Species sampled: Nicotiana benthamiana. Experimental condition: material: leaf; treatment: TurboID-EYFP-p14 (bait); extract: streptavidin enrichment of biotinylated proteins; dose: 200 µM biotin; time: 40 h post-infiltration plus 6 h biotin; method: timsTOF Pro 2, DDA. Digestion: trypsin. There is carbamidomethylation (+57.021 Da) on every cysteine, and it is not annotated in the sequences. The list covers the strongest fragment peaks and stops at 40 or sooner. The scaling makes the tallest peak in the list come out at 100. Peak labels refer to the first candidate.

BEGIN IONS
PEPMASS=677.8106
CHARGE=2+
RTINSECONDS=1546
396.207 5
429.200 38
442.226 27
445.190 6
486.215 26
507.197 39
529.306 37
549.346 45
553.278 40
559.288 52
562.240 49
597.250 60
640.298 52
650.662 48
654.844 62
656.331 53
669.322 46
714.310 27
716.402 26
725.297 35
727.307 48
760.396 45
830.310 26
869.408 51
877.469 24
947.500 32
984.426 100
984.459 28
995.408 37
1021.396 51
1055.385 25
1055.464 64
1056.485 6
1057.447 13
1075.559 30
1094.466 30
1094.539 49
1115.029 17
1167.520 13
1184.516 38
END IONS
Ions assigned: y7 (869.41); y8 +D (984.43); y9 +A (1055.46); y10 +E (1184.52); b5 (486.22); b7 +GL (656.33); y11-H2O^2 (640.30); int. LEAD (429.20)
Peptide call: GLEADGLEEMYK, fairly confident
Modified residues: none
Error: -4.1 ppm
Matched intensity: 28%
Bond coverage: 5 of 11
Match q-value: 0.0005
Neutral mass: 1353.607 Da